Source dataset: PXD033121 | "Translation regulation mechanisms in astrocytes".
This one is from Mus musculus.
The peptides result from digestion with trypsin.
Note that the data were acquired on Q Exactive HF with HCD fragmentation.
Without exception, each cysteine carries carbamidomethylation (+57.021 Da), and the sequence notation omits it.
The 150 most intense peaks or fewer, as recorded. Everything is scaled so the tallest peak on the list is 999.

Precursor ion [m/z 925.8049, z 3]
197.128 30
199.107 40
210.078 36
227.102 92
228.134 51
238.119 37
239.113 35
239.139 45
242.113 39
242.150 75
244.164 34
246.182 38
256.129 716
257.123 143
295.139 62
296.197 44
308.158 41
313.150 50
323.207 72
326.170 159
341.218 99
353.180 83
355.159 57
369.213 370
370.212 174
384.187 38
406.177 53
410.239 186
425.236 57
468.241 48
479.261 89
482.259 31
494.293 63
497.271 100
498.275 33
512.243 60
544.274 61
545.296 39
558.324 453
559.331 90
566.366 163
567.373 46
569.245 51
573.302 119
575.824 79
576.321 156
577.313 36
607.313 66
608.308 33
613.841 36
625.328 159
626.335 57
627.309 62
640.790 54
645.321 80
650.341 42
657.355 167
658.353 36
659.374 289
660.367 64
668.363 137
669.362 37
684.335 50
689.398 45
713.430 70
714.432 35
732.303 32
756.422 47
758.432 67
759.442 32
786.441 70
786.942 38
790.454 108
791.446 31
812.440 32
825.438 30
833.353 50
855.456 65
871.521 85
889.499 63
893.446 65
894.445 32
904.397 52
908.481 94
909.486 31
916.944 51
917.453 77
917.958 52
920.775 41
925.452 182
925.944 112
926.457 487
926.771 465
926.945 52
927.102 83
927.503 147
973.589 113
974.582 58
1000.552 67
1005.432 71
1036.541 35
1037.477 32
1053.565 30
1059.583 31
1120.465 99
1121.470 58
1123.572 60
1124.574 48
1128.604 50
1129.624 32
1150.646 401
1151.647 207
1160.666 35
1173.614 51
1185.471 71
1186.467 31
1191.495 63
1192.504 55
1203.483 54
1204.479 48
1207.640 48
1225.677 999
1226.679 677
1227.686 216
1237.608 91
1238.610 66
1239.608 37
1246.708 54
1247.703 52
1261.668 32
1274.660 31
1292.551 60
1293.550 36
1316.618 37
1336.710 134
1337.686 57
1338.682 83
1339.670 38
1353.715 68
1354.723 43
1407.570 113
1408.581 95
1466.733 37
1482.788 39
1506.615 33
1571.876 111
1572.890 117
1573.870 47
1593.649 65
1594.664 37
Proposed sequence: TPPSVYPLAPGSAAQTNSM[Oxidation]VTLGCLVK (prob. 0.90)
Modified residues: oxidation on M19; Elemental formula: C121H199N31O39S2; Monoisotopic mass: 2774.3983 Da; Error: -2.0 ppm; Matched intensity: 11%; Residues the ladder does not order: P3-V5, P7-L8, A9-A14, G23-L25, V26-K27
Fragment matches:
b2	199.107
y2	246.182
b5	482.259
y5	576.321
b6-18	627.309
b6	645.321
y6	689.398
y7	790.454
b8	855.456
y8-18	871.521
y8	889.499
b9-18	908.481
b9-18 isotope	909.486
y18-17(2+)	916.944
y18-17(2+) isotope	917.453
y18-17(2+) 2nd isotope	917.958
y9	1036.541
y10-64	1059.583
y10	1123.572
y10 isotope	1124.574
y11	1237.608
y11 isotope	1238.610
y11 2nd isotope	1239.608
y26(2+)	1337.686
y12	1338.682
y13	1466.733